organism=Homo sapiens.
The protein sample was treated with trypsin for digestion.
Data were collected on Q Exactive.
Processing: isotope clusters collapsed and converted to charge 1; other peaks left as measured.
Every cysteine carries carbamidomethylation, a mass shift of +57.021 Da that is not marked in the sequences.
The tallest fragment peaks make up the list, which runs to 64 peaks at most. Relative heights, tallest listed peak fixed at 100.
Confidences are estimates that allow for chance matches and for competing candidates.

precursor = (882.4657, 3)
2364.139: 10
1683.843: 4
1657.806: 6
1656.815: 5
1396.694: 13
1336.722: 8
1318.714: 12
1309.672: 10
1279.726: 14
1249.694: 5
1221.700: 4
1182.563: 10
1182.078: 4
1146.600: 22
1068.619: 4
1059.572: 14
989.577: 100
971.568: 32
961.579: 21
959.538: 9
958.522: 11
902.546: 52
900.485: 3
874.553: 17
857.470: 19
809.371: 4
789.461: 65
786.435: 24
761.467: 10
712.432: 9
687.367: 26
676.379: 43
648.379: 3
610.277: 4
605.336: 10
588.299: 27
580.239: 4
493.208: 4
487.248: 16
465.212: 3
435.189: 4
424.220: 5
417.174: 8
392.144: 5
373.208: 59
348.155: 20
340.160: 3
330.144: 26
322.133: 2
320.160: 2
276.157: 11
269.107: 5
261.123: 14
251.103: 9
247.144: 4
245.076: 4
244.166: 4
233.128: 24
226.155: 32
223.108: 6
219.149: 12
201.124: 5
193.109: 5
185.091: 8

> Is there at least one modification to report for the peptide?
No modifications to list.

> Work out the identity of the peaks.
{"989.577": "b9", "789.461": "b7", "373.208": "y3", "902.546": "b8", "676.379": "b6", "971.568": "b9-H2O", "226.155": "PK internal", "588.299": "y5", "330.144": "SPY-H2O internal", "687.367": "y6", "233.128": "PY-CO internal", "786.435": "y7", "1146.600": "y11", "961.579": "a9", "348.155": "SPY internal", "857.470": "y8", "874.553": "a8", "487.248": "y4", "1059.572": "y10", "261.123": "PY internal", "1396.694": "y13", "1318.714": "b12-H2O", "958.522": "y9", "276.157": "y2", "1309.672": "y12", "605.336": "b5", "761.467": "a7", "251.103": "YS internal", "1336.722": "b12", "185.091": "SP internal", "223.108": "YS-CO internal", "1657.806": "y15+i", "201.124": "LS internal", "1249.694": "b11", "1656.815": "y15", "1221.700": "a11", "435.189": "SPYS internal", "1068.619": "b10-H2O", "648.379": "a6"}

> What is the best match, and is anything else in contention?
RYTIAALLSPYSYSTTAVVTNPKE (near certain)